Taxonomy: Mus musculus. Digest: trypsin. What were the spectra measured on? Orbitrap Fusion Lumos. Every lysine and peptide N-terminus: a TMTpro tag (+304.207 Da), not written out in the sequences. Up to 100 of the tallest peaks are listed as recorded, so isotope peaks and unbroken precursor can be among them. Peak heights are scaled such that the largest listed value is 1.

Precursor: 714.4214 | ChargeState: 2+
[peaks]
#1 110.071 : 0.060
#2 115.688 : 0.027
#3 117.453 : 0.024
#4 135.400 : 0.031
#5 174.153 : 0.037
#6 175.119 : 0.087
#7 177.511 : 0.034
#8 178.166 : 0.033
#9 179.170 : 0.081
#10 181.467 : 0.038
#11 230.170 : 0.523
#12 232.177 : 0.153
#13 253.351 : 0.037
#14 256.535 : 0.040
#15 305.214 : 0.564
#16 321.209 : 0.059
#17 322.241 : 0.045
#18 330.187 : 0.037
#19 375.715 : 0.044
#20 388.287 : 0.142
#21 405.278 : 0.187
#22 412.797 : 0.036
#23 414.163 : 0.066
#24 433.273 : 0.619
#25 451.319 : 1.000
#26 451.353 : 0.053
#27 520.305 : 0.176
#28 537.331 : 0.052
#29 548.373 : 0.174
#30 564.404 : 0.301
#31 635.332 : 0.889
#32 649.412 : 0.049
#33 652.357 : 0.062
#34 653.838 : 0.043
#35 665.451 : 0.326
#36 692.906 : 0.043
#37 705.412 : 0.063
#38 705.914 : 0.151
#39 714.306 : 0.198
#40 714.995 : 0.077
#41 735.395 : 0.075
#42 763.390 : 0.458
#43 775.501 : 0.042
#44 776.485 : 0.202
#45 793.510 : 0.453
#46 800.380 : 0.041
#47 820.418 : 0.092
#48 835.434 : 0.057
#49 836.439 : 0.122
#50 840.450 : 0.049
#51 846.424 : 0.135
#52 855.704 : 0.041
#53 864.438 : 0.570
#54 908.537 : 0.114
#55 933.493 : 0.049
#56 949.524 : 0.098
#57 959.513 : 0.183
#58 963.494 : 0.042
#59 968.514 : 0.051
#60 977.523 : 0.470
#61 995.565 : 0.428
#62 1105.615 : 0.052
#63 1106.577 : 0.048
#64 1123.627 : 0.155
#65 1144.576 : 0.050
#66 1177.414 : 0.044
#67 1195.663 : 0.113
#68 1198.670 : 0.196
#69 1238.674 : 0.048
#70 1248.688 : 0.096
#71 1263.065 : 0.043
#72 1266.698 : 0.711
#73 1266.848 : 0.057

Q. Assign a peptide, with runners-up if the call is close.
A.
- QSDQTIK (secure)

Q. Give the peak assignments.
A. 451.319 -> y1; 564.404 -> y2; 665.451 -> y3; 793.510 -> y4; 908.537 -> y5; 995.565 -> y6; 433.273 -> b1; 520.305 -> b2; 635.332 -> b3; 763.390 -> b4; 864.438 -> b5; 977.523 -> b6; 775.501 -> y4-H2O; 776.485 -> y4-NH3; 846.424 -> b5-H2O; 959.513 -> b6-H2O; 405.278 -> a1; 735.395 -> a4; 836.439 -> a5; 949.524 -> a6; 705.412 -> precursor-H2O^2; 705.914 -> precursor-NH3^2; 305.214 -> cleaved tag

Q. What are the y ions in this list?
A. y1, y2, y3, y4, y5 and y6.